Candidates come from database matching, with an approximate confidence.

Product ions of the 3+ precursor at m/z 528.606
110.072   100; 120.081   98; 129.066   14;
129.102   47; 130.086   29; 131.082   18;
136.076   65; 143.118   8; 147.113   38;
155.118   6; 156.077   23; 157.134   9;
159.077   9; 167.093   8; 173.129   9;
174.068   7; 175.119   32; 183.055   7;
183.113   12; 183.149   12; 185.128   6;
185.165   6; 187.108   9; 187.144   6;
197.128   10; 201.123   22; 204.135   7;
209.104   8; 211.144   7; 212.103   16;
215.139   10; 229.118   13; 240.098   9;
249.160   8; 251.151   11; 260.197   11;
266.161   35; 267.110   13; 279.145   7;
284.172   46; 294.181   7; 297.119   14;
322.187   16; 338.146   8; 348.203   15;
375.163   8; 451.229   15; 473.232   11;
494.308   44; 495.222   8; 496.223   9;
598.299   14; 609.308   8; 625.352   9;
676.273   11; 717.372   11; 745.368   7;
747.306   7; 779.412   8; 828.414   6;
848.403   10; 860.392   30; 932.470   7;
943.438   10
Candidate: IAHEFFDVMPIHK
Estimated confidence: 99%
Close rivals: none
Modified residues: none | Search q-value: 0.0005 | Measured neutral mass: 1582.796 Da | Termini: one end was not made by the enzyme | Order not shown by the fragments: I1-A2, P10-I11
Marked peaks: 147.11 [y1], 284.17 [y2], 494.31 [y4], 625.35 [y5], 185.13 [b2], 322.19 [b3], 451.23 [b4], 598.30 [b5], 745.37 [b6], 860.39 [b7], 129.10 [y1-H2O], 130.09 [y1-NH3], 266.16 [y2-H2O], 157.13 [a2], 717.37 [a6], 183.15 [internal PI-CO], 209.10 [internal AH], 211.14 [internal PI], 251.15 [internal IH], 267.11 [internal HE], 338.15 [internal AHE], 348.20 [internal PIH], 110.07 [Imm-H], 120.08 [Imm-F]

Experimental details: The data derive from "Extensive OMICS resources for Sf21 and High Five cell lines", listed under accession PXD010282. Species in the dataset: Spodoptera frugiperda and Trichoplusia ni. The sample: strain: Sf21; material: cells; extract: tryptic peptides, high pH reversed-phase prefractionated; method: MaxQuant Andromeda peak list, HCD FTMS. The protein sample was treated with trypsin for digestion. Peaks come from MaxQuant's processed lists, in which most multiply charged fragments are given as 1+.